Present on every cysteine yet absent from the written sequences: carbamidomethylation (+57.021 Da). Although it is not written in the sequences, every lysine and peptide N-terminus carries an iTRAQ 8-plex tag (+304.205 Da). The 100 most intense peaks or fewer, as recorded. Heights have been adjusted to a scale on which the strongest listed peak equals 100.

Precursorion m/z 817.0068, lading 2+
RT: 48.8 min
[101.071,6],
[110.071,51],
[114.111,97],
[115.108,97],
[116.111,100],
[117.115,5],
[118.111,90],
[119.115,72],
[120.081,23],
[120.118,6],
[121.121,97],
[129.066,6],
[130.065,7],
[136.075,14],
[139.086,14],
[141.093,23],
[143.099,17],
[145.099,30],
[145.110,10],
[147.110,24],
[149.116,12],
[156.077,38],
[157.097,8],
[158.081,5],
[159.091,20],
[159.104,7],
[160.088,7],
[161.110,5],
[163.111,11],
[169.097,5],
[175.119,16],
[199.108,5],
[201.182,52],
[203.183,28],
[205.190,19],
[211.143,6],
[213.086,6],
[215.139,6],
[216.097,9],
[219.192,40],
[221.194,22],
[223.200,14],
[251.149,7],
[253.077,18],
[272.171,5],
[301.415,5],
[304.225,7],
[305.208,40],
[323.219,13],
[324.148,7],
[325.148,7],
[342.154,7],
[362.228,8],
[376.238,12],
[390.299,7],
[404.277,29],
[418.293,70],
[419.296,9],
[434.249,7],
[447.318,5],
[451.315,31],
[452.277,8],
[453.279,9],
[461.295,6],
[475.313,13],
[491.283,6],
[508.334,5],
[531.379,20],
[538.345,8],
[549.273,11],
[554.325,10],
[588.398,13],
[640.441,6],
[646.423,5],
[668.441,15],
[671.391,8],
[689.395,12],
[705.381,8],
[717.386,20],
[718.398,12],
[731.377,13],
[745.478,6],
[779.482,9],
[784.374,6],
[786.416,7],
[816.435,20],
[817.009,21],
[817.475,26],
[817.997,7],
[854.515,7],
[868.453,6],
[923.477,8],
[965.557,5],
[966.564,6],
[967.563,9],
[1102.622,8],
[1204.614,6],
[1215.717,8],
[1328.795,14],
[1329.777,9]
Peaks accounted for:
451.315	y1+ +K
538.345	y2+ +S
779.482	y4+ +IQ
965.557	y5+ +W
1102.622	y6+ +H
1215.717	y7+ +L
418.293	b1+ +L
531.379	b2+ +L
668.441	b3+ +H
854.515	b4+ +W
390.299	a1+
640.441	a3+
101.071	imm. Q
110.071	imm. H
159.091	imm. W
305.208	whole tag
114.111	reporter ion
115.108	reporter ion
116.111	reporter ion
117.115	reporter ion
118.111	reporter ion
119.115	reporter ion
120.118	reporter ion
121.121	reporter ion
419.296	b1+ isotope
966.564	y5+ isotope
Peptide candidates:
1. LLHWIQSK (probable)
Modifications: only the fixed ones; Chemical formula: C63[13C]14H125N19[15N]2O17; Monoisotopic mass: 1631.9973 Da; Intensity explained: 49%; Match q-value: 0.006; Protein: Putative filamin-A isoform X3 (C7M84_021887, A0A423U897); Taxon: Penaeus vannamei; Observed mass: 1631.999 Da; Residues the ladder does not order: I5-Q6

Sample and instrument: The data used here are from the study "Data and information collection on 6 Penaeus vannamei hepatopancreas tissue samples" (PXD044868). Organism: Penaeus vannamei. Digestion: trypsin. The peptides were measured on Q Exactive HF.